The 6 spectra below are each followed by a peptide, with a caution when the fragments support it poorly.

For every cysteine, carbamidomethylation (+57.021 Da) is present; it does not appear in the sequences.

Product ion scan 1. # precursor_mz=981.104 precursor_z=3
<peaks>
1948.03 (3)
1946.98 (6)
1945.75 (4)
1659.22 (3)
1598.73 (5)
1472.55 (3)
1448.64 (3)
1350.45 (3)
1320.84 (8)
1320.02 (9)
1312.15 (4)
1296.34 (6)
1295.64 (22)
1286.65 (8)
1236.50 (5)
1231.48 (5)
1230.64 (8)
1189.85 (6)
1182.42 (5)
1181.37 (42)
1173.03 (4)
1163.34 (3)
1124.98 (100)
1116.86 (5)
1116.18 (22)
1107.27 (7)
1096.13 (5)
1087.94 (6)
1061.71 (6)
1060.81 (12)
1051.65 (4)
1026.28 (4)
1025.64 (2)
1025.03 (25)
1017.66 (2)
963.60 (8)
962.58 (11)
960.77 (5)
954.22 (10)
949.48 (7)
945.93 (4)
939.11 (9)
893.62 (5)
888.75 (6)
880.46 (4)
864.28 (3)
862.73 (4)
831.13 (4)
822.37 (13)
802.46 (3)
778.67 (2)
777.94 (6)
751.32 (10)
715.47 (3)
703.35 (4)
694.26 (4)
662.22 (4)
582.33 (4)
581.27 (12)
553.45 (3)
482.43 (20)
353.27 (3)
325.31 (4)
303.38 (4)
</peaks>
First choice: (+26)-YYEVLGAAATTDYNNNHEGREEDQR
Estimated probability: 0.90
Modified residues: an acetaldehyde adduct on the N-terminus
Peak identities:
ion	m/z
b2	353.27
b3	482.43
b4	581.27
b4 isotope	582.33
b5	694.26
b6	751.32
b7	822.37
y13^2+	831.13
b8	893.62
y15^2+	939.11
b17-NH3^2+	954.22
b17^2+	962.58
y17^2+	1025.03
y18^2+	1060.81
y19^2+	1096.13
y20^2+	1124.98
y21^2+	1181.37
y22^2+	1230.64
b23^2+	1320.02

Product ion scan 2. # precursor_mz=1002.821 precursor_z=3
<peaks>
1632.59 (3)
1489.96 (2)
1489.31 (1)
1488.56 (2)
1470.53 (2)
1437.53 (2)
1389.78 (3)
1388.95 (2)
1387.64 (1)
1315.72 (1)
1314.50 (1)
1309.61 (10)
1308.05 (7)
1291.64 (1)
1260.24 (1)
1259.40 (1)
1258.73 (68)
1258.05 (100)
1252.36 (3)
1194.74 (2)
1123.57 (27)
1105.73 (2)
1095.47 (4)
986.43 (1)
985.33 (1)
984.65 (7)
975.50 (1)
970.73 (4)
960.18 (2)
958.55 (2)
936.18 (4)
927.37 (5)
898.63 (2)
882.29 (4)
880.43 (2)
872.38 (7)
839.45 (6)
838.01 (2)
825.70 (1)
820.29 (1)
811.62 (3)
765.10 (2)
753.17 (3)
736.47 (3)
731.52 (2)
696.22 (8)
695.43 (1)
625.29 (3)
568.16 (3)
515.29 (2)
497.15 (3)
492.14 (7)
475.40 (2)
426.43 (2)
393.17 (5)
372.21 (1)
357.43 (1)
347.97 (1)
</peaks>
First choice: DNYVPEVSALDQEIIEVDPDTKEM(ox)LK
Estimated probability: 0.40
Peak identities:
ion	m/z
b3	393.17
b4	492.14
y23^3+	872.38
y16^2+	960.18
y19^2+	1095.47
y22^2+	1258.05
y23^2+	1308.05

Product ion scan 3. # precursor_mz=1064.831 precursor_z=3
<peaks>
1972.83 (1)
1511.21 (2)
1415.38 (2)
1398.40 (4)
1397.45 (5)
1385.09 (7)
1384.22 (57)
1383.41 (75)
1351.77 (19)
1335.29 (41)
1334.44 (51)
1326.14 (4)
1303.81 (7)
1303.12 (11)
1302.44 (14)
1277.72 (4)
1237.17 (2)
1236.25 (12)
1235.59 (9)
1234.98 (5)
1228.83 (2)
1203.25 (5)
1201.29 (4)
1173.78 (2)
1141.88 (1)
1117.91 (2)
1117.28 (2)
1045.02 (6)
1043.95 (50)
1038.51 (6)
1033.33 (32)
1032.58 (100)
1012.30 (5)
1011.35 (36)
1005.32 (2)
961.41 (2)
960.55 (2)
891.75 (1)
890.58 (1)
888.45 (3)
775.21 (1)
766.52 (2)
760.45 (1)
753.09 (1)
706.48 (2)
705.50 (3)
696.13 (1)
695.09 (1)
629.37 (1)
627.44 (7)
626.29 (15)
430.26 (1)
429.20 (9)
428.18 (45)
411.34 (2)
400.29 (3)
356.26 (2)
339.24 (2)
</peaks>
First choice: RVGDPPQPLPEEPM(ox)EVQGAERAS(ph)PEPQR
Estimated probability: 0.65
Other possibilities: RVGDPPQPLPEEP(ox)MEVQGAERAS(ph)PEPQR (0.15); RVGDPPQPLP(ox)EEPMEVQGAERAS(ph)PEPQR (0.05)
Peak identities (first sequence):
ion	m/z
y3	400.29
b4	428.18
b4 isotope	429.20
y5	626.29
y5 isotope	627.44
y7-H3PO4	766.52
b9	960.55
precursor-H3PO4^3+	1032.58
b23-H3PO4^2+	1235.59
y23^2+ or y24-H3PO4^2+	1334.44
y24^2+	1383.41

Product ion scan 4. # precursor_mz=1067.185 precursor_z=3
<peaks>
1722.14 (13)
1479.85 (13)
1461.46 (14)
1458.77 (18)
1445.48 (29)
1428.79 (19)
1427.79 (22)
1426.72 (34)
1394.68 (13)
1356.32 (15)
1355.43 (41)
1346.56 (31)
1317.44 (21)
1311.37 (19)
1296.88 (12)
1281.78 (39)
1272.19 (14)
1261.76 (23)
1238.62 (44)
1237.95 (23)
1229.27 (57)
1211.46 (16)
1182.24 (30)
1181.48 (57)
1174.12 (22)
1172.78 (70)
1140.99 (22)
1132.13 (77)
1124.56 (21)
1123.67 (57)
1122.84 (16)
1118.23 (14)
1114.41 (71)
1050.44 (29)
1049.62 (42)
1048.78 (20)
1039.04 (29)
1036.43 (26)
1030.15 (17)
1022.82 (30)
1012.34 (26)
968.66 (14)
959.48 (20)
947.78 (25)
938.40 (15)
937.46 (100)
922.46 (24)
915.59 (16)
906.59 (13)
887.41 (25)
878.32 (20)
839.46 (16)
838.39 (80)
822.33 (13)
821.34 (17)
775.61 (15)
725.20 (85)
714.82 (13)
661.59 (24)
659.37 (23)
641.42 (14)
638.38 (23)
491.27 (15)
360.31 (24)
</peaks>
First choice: none found

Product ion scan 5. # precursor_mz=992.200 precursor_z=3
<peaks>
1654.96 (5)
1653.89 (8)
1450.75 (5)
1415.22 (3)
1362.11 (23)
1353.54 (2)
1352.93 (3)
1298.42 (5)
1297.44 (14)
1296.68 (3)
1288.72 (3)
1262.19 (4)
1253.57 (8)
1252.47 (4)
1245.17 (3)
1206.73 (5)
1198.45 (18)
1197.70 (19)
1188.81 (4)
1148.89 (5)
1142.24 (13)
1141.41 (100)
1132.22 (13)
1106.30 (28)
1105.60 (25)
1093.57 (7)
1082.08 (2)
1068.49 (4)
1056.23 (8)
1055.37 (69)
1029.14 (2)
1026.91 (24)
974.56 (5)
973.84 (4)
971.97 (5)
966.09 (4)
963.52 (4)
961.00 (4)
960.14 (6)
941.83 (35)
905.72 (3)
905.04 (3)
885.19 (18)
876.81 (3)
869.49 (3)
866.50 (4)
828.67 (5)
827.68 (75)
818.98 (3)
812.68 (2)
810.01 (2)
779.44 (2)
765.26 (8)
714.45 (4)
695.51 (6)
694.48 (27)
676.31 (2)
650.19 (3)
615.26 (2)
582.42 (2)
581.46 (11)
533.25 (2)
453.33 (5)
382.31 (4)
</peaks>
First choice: (+26)-LLEAQIATGGIIDPEESHRLPVEVAYK
Estimated probability: 0.90
Modified residues: an acetaldehyde adduct on the N-terminus
Peak identities:
ion	m/z
b3	382.31
b4	453.33
b5	581.46
b5 isotope	582.42
b6	694.48
b6 isotope	695.51
y12^2+	714.45
b7 or b15-H2O^2+	765.26
y14^2+	827.68
b8	866.50
y15^2+	885.19
y16^2+	941.83
b10-NH3	963.52
y18^2+	1026.91
b19^2+	1029.14
y19^2+	1055.37
b11	1093.57
y20^2+	1105.60
y21-H2O^2+	1132.22
y21^2+	1141.41
y22^2+	1197.70
b12	1206.73
y24^2+	1297.44
y25^2+	1362.11
y14	1653.89
y14 isotope	1654.96

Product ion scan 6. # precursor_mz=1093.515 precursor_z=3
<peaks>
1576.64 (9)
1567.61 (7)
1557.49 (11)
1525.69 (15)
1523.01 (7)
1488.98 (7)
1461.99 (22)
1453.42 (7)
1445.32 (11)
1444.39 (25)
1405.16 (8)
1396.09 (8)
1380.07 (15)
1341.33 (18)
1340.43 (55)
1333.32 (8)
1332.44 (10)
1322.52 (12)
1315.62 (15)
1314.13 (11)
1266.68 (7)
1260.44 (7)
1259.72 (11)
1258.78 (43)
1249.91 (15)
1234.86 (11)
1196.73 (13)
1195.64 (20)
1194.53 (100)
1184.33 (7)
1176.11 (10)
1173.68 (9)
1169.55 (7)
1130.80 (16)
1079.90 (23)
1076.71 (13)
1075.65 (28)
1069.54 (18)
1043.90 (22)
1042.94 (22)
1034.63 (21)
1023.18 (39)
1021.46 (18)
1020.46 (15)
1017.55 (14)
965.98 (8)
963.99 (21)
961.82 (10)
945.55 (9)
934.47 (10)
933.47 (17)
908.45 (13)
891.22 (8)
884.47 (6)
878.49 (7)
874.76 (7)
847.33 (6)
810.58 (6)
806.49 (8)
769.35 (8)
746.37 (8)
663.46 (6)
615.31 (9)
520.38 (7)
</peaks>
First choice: DIENQYETQITQIE(me)HEVSSSGQEVQSSAK
Estimated probability: 0.20
Other possibilities: DIENQYETQITQIEHE(me)VSSSGQEVQSSAK (0.20)
Peak identities (first sequence):
ion	m/z
y5	520.38
b6-NH3	746.37
y17^2+	908.45
y9	933.47
y9 isotope	934.47
y27^3+	1017.55
y10	1020.46
y19^2+	1023.18
b17^2+	1042.94
y20^2+	1079.90
b20^2+	1173.68
y12	1194.53
y12 isotope	1195.64
y23^2+	1258.78
y24^2+	1340.43
b24^2+	1380.07
b25^2+	1444.39
y27^2+	1525.69
b13	1576.64

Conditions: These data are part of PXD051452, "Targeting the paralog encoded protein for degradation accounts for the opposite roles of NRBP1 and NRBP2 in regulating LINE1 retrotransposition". Biological source: Homo sapiens. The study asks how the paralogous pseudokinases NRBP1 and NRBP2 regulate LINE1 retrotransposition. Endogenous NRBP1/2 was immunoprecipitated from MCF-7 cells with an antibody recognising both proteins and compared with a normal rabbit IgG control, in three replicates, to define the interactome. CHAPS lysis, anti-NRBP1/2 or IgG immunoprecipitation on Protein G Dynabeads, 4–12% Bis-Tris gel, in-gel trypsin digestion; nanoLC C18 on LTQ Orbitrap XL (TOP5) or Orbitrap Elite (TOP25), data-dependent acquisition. Protease used: trypsin. Fragment tolerance: 0.5 m/z.